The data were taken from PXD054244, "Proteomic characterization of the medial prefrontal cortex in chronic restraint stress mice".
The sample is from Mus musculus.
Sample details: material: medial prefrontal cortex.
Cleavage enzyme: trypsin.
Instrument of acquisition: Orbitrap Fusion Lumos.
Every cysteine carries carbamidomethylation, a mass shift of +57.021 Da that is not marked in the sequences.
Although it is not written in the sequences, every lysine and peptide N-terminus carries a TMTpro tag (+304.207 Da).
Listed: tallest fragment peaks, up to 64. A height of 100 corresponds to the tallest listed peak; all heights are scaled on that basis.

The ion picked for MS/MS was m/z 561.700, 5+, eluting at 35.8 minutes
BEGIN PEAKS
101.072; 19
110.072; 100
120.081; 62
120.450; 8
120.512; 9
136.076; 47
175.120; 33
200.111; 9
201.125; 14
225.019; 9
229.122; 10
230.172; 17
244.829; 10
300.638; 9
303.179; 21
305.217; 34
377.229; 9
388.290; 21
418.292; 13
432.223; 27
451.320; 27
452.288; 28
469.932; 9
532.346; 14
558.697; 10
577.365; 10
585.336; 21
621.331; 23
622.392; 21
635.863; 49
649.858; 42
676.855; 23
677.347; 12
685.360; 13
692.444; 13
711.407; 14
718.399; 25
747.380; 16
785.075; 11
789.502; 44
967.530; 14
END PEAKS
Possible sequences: {"FLGLYRDEHQDFKDEQR": "confident"}
Mods: only the fixed ones | Molecular formula: C113[13C]14H192N30[15N]4O37 | Explained intensity: 62% | From protein: Small ribosomal subunit protein mS33 (Mrps33, Q9D2R8) | Location: 67-83 | Residues whose order the peaks leave open: L4-D7, D11-D14
Interpreted peaks:
101.072  Q immonium
110.072  H immonium
120.081  F immonium
136.076  Y immonium
175.120  y1
303.179  y2
305.217  cleaved tag
432.223  y3
452.288  b1
585.336  b7²⁺
621.331  y7²⁺
622.392  b3
649.858  b8²⁺
676.855  y8-NH3²⁺
685.360  y8²⁺
718.399  b9²⁺
747.380  y15³⁺
785.075  y16³⁺